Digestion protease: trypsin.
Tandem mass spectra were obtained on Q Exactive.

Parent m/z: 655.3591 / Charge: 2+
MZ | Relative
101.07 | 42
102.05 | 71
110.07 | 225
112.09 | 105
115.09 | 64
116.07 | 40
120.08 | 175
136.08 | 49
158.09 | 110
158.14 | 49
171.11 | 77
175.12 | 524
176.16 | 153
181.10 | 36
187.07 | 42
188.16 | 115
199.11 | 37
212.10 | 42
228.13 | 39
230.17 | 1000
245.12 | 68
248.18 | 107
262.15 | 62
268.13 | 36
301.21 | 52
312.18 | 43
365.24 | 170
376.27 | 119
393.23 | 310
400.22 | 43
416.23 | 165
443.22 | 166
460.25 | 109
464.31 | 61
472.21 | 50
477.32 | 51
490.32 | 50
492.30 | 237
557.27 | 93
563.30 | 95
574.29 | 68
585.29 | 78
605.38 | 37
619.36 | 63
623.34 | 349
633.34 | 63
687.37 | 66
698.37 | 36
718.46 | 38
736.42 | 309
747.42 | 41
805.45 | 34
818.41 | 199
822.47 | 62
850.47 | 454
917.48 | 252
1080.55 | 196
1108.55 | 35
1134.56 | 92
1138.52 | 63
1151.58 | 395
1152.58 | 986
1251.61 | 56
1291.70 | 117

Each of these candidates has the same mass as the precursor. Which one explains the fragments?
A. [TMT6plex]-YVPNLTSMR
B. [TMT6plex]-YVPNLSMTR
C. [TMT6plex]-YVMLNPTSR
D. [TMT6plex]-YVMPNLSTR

C, peptide [TMT6plex]-YVMLNPTSR.

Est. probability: 0.99
Peaks accounted for:
* 230.17 = tag ion
* 175.12 = y1
* 850.47 = b5
* 623.34 = b3
* 393.23 = b1
* 736.42 = b4
* 917.48 = y8
* 492.30 = b2
* 818.41 = y7
* 365.24 = a1
* 443.22 = y4-NH3
* 158.09 = y1-NH3
* 460.25 = y4
* 112.09 = imm. R-NH3
* 557.27 = y5-NH3
* 574.29 = y5
* 245.12 = y2-NH3
* 687.37 = y6
* 822.47 = a5
* 262.15 = y2
* 464.31 = a2
* 136.08 = imm. Y